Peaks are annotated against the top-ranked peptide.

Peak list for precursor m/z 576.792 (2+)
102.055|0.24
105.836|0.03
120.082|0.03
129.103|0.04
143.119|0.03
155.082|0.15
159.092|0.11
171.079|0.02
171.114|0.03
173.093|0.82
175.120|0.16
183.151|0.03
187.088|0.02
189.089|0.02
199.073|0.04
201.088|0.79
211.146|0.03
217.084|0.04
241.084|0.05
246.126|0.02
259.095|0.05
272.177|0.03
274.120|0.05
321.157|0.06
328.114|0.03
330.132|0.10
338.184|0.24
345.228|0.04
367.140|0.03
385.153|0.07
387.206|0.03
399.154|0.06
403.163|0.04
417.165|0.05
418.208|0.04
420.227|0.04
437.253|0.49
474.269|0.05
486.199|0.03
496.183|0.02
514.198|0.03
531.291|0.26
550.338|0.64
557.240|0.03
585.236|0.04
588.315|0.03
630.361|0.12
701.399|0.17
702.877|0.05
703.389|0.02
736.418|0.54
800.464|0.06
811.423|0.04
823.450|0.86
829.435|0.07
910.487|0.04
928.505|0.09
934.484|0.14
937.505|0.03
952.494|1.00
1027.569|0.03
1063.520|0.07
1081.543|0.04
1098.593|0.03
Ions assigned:
- imm E, 102.055
- imm W, 159.092
- a2, 173.093
- y1, 175.120
- internal-ES-CO, 189.089
- internal-ES-H2O, 199.073
- b2, 201.088
- internal-ES, 217.084
- internal-EE-H2O, 241.084
- internal-SW-CO, 246.126
- internal-EE, 259.095
- internal-SW, 274.120
- y2-NH3, 321.157
- b3, 330.132
- y2, 338.184
- internal-ESW-H2O, 385.153
- internal-SWI, 387.206
- b4-H2O, 399.154
- internal-ESW, 403.163
- b4, 417.165
- y3-NH3, 420.227
- y3, 437.253
- y4, 550.338
- b5-H2O, 585.236
- y5, 736.418
- y6, 823.450
- y7-H2O, 934.484
- y7, 952.494
- y8-H2O, 1063.520
- y8, 1081.543
Putative peptide: AEESWIVYR
Posterior probability: 99%
Modified residues: none
Calculated monoisotopic mass: 1151.5611 Da
Share of listed intensity explained: 79%
Bonds covered: 8 of 8
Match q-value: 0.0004
Order not fixed by the main ion series: none

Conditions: The sample originates from Desulfofundulus sp. TPOSR. Recorded for this sample: strain: TPOSR (DSM 110707); genome: GCF_011393055.1; material: cells; treatment: methanol (20 mM) as electron donor; time: mid-exponential phase. Enzyme used for proteolysis: trypsin. The peptide ions were fragmented by HCD; the mass spectrometer was Orbitrap Exploris 480.